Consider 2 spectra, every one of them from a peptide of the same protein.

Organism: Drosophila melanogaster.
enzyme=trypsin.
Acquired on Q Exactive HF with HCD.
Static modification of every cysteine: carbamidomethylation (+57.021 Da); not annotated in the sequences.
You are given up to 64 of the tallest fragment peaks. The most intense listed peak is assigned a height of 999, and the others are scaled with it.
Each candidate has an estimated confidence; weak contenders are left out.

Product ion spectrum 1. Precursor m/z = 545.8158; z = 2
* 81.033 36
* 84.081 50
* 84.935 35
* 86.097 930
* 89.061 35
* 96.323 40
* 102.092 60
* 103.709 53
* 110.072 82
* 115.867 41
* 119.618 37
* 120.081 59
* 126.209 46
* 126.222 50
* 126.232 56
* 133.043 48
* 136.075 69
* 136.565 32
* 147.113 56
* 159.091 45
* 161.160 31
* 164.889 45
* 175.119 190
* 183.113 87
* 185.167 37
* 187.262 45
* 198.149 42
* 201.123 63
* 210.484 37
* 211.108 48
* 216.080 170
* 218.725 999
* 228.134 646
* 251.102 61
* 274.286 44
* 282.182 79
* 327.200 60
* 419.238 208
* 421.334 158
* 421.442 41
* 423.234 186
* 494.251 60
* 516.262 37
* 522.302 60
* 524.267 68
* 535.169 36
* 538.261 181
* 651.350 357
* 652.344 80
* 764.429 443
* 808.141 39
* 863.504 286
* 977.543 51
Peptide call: LNVLLDFTR
Match confidence: 99%
Assigned peaks:
86.10  Imm-L/I
120.08  Imm-F
175.12  y1
211.11  b2-17
228.13  b2
327.20  b3
423.23  y3
538.26  y4
651.35  y5
764.43  y6
863.50  y7
977.54  y8

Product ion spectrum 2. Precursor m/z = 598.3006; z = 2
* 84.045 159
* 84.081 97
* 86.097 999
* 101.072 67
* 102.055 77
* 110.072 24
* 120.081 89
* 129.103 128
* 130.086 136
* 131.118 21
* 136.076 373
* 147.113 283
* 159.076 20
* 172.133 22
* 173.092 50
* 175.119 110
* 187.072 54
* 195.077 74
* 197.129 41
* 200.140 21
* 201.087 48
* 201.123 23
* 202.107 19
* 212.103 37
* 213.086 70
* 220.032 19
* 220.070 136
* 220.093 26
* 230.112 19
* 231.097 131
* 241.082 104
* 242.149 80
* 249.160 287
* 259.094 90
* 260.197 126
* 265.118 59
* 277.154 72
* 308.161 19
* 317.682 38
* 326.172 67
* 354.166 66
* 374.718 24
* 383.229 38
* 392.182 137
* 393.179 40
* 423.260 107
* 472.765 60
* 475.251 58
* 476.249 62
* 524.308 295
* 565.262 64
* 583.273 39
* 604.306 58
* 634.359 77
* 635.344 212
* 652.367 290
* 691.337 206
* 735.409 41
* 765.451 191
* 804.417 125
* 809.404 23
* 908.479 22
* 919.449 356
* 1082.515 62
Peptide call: LYDLSQTAER
Match confidence: 99%
Assigned peaks:
84.05  Imm-E-18
86.10  Imm-L/I
101.07  Imm-Q
102.06  Imm-E
136.08  Imm-Y
173.09  internal-TA
175.12  y1
201.09  internal-AE
201.12  internal-LS
212.10  internal-QT-18
230.11  internal-QT
249.16  a2
277.15  b2
392.18  b3
476.25  y4
604.31  y5
691.34  y6
804.42  y7
919.45  y8
1082.52  y9

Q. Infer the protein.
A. CDP-diacylglycerol--glycerol-3-phosphate 3-phosphatidyltransferase (PGS1, Q8SYL0).

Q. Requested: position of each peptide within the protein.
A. LNVLLDFTR (118-126), LYDLSQTAER (463-472).

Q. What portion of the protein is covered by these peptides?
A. 19 of 494 amino acid residues (4%).